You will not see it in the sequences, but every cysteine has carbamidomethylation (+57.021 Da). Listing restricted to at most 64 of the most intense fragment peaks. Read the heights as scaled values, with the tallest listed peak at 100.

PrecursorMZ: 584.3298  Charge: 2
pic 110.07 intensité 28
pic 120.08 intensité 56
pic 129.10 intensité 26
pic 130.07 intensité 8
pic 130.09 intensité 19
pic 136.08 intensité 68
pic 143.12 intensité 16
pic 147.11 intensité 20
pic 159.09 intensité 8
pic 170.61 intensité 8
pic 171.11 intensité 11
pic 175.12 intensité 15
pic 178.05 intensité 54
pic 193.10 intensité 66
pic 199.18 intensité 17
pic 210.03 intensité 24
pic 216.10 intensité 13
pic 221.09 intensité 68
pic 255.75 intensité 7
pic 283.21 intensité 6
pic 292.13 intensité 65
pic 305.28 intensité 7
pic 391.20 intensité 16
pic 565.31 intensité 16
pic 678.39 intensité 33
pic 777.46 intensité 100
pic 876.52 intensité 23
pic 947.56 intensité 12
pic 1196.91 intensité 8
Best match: GYAVVLNYLR (prob. 99%)
Modified residues: none; Chemical formula: C55H86N14O14; Monoisotopic mass: 1166.6448 Da; Error: +0.2 ppm; Backbone bonds with an ion: 6 of 9
What each peak is: 777.46 [y6], 136.08 [imm Y], 221.09 [b2], 193.10 [a2], 292.13 [b3], 678.39 [y5], 876.52 [y7], 565.31 [y4], 143.12 [int(AV-CO)], 391.20 [b4], 175.12 [y1], 947.56 [y8], 171.11 [int(AV)]

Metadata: Proteins were cut into peptides with trypsin. The mass spectrometer was Orbitrap Fusion. Peaks come from MaxQuant's processed lists, in which most multiply charged fragments are given as 1+.